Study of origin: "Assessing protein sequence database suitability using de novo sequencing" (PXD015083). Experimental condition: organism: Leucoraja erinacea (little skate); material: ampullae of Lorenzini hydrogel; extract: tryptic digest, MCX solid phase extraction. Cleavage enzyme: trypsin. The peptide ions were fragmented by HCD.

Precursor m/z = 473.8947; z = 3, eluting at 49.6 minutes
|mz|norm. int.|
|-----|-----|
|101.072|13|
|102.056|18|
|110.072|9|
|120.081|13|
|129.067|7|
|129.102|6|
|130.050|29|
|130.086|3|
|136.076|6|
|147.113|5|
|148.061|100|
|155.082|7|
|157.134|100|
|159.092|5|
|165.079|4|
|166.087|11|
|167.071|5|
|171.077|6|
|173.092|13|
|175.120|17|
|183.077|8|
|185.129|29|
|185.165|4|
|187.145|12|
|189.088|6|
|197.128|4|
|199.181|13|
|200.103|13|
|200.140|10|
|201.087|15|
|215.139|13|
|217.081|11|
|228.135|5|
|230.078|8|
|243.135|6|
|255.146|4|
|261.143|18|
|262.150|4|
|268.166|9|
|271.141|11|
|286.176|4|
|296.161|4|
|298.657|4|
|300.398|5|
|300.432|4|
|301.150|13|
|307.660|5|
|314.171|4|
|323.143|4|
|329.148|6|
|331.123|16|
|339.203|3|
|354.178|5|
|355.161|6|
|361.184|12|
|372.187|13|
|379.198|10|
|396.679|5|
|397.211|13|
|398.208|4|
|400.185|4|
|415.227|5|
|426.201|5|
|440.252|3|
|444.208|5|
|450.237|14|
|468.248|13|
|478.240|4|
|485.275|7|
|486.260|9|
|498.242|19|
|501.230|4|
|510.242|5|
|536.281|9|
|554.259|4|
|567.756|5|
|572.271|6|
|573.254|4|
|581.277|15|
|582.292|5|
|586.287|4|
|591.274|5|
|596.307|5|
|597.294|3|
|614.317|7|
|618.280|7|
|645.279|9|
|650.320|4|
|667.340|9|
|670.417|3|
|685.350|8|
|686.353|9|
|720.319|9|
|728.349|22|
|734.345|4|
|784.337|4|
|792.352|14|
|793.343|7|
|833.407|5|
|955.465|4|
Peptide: AITDNLFM(+15.99)HGER [confident]
Intensity explained: 34%
Backbone bonds with an ion: 8 of 11
Precursor neutral mass: 1418.662 Da
Residues whose order the peaks leave open: A1-I2, N5-L6, G10-E11
Annotation: y1 175.120, y3 361.184, y4 498.242, y5 645.279, y5^2 323.143, y6 792.352, y6^2 396.679, y8^2 510.242, y9^2 567.756, y10^2 618.280, b2 185.129, b3 286.176, y5-64 581.277, y6-64 728.349, y8-64^2 478.240, b3-18 268.166, a2 157.134, TDN internal 331.123, ITDN internal 444.208, imm(E) 102.056, imm(H) 110.072, imm(F) 120.081